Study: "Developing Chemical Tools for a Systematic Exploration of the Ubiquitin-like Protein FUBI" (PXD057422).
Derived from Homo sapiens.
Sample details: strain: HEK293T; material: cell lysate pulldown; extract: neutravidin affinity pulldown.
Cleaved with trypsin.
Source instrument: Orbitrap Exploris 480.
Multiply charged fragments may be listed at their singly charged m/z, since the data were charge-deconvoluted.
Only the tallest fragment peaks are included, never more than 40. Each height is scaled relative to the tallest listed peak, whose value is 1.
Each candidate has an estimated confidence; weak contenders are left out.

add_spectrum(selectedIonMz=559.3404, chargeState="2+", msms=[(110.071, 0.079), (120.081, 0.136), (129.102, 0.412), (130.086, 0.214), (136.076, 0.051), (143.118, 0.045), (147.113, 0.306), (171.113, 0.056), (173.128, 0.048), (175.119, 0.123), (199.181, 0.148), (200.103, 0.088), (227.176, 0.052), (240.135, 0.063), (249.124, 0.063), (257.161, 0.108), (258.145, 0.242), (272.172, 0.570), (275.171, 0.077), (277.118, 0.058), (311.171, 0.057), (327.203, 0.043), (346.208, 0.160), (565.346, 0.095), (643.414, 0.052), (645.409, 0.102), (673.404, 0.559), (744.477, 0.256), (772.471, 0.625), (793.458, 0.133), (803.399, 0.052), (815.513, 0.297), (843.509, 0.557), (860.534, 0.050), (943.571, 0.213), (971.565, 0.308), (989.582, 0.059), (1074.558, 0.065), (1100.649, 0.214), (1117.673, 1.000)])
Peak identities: 120.081: imm(F), 129.102: y1-H2O, 130.086: y1-NH3, 143.118: internal VA-CO, 147.113: y1, 171.113: internal VA, 200.103: internal AQ, 249.124: internal TF, 257.161: y2-H2O, 258.145: y2-NH3, 275.171: y2, 346.208: y3, 645.409: a5, 673.404: b5, 744.477: a6, 772.471: b6, 815.513: a7, 843.509: b7, 943.571: a8, 971.565: b8, 1117.673: parent
Shortlist:
#1 [Acetyl]-RLTFLVAQK - tentative
Neutral mass: 1116.666 Da